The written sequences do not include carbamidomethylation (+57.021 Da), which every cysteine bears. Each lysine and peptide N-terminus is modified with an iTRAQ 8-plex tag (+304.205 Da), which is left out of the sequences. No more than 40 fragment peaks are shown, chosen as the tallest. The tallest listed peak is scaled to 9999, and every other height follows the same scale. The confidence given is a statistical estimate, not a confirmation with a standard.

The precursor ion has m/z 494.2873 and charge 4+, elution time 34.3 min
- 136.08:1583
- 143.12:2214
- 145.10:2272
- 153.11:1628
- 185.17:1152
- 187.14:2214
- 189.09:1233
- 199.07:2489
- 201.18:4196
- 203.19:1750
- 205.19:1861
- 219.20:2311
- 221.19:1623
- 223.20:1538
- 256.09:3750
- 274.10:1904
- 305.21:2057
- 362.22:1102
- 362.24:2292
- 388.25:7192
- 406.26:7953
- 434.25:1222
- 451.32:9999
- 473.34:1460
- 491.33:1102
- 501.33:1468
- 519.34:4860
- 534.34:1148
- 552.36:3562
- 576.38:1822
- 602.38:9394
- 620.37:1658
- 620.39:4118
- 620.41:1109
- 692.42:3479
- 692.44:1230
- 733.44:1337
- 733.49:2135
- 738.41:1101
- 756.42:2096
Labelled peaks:
| m/z | ion |
|---|---|
| 451.32 | y1 |
| 552.36 | y2 |
| 756.42 | y4 |
| 406.26 | b1 |
| 519.34 | b2 |
| 620.39 | b3 |
| 733.49 | b4 |
| 534.34 | y2-H2O |
| 692.42 | y4-CH4SO |
| 738.41 | y4-H2O |
| 501.33 | b2-H2O |
| 602.38 | b3-H2O |
| 305.21 | intact tag |
Sequence: TLTIVDTGIGM[Oxidation]TK
Match probability: 50%
Close rivals: TLTLVDTGIGM[Oxidation]TK (50%)
Observed mass: 1973.120 Da

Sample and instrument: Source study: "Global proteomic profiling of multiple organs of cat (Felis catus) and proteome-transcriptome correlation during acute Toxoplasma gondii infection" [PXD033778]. The biological source of the sample is Felis catus. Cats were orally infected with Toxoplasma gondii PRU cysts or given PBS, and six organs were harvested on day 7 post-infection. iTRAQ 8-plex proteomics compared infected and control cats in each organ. Protease used: trypsin. Instrument | TripleTOF 5600.